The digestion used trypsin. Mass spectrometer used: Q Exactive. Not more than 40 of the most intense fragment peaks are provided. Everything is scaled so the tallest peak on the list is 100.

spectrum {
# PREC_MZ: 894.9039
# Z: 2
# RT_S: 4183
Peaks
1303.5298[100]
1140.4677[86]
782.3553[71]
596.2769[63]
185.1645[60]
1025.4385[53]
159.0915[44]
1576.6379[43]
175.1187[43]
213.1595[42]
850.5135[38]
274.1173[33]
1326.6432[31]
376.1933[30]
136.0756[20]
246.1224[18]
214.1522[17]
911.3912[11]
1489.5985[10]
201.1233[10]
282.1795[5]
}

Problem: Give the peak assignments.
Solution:
* 136.0756 = immonium Y
* 159.0915 = immonium W
* 175.1187 = y1
* 185.1645 = a2
* 201.1233 = int. LS
* 213.1595 = b2
* 246.1224 = int. SW-CO
* 274.1173 = int. SW
* 282.1795 = b3-H2O
* 376.1933 = y3
* 596.2769 = y5
* 782.3553 = y6
* 911.3912 = y7
* 1025.4385 = y8
* 1140.4677 = y9
* 1303.5298 = y10
* 1489.5985 = y11
* 1576.6379 = y12

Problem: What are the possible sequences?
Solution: VLSWYDNEWGYSNR - high